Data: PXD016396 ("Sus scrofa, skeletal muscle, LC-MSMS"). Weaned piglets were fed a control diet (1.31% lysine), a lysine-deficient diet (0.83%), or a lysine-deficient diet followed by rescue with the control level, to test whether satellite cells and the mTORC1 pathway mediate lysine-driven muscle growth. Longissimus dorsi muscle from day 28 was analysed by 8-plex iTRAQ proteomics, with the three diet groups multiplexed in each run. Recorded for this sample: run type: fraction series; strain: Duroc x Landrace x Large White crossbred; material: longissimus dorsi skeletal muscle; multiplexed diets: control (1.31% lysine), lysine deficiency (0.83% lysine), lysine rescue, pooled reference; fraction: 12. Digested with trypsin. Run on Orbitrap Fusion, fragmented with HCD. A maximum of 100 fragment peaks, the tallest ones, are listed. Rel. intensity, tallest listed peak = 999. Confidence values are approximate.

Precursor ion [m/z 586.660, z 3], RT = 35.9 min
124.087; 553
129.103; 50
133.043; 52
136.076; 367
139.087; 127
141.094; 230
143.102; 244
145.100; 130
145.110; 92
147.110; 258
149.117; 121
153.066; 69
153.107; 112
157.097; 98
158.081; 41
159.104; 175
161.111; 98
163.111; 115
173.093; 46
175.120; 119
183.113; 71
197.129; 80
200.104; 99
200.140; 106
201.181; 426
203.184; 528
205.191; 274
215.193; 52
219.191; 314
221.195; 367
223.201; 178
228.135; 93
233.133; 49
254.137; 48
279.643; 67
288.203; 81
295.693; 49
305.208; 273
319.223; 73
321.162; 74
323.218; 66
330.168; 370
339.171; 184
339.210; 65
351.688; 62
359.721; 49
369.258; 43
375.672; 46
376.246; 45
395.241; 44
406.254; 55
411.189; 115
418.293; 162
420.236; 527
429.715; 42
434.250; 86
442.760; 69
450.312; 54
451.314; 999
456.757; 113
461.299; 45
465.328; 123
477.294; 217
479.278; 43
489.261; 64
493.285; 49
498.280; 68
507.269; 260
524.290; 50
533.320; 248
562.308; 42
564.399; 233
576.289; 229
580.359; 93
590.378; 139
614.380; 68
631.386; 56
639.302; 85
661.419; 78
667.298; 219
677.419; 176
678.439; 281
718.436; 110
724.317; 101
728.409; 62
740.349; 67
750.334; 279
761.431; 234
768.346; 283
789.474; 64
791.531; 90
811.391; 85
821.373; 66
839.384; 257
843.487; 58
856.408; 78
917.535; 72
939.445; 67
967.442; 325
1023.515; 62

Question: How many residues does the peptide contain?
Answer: The peptide is 10 residues long.

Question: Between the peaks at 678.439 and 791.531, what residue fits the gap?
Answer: The two peaks differ by 113.092; this matches leucine or isoleucine (L/I), residue mass 113.084.

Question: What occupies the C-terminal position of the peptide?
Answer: K (lysine).

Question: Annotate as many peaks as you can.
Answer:
451.314 → y1 +K[iTRAQ8plex]
564.399 → y2 +I
678.439 → y3 +N
791.531 → y4 +L
420.236 → b1 +[iTRAQ8plex]-D
507.269 → b2 +S
667.298 → b3 +C[Carbamidomethyl]
768.346 → b4 +T
839.384 → b5 +A
967.442 → b6 +Q
661.419 → y3-17
489.261 → b2-18
750.334 → b4-18
821.373 → b5-18
479.278 → a2
639.302 → a3
740.349 → a4
811.391 → a5
939.445 → a6
133.043 → Imm-C(cam)

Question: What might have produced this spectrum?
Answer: [iTRAQ8plex]-DSC[Carbamidomethyl]TAQLNIK[iTRAQ8plex]
How sure: secure, 99%

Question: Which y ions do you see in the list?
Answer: y1, y2, y3 and y4.